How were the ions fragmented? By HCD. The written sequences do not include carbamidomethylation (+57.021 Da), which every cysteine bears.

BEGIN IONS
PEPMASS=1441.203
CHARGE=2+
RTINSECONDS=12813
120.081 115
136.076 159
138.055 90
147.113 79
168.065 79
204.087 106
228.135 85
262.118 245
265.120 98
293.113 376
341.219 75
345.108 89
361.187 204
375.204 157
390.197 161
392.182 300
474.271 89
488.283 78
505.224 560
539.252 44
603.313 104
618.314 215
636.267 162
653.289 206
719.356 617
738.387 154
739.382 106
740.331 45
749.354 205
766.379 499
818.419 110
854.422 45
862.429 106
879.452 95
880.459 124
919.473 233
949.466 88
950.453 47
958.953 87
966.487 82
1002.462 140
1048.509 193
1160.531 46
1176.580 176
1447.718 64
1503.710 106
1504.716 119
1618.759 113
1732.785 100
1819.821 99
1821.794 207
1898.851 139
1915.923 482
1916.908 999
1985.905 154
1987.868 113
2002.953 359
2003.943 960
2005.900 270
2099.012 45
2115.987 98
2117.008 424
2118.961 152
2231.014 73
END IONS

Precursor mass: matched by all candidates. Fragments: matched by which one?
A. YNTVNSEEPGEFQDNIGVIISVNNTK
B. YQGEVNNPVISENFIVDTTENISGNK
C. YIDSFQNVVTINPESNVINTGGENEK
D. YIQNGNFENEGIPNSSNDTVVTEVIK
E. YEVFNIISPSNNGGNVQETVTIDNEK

Pick E, YEVFNIISPSNNGGNVQETVTIDNEK. b and y ions matched in the spectrum: 1 for A, 3 for B, 3 for C, 2 for D and 20 for E.

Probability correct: 99%
Fragment annotation: 120.081 (immonium F) | 136.076 (immonium Y) | 147.113 (y1) | 228.135 (internal NI) | 262.118 (internal FN) | 265.120 (a2) | 293.113 (b2) | 341.219 (internal NII) | 361.187 (internal VFN) | 375.204 (internal FNI) | 390.197 (y3) | 392.182 (b3) | 474.271 (internal VFNI) | 488.283 (internal FNII) | 505.224 (y4) | 539.252 (b4) | 618.314 (y5) | 636.267 (b5-17) | 653.289 (b5) | 719.356 (y6) | 749.354 (b6-17) | 766.379 (b6) | 818.419 (y7) | 862.429 (b7-17) | 879.452 (b7) | 919.473 (y8) | 949.466 (b8-17) | 966.487 (b8) | 1048.509 (y9) | 1176.580 (y10) | 1503.710 (y14) | 1504.716 (y14 M+1) | 1898.851 (y18-17) | 1915.923 (y18) | 1985.905 (y19-17) | 2002.953 (y19) | 2099.012 (y20-17) | 2115.987 (y20)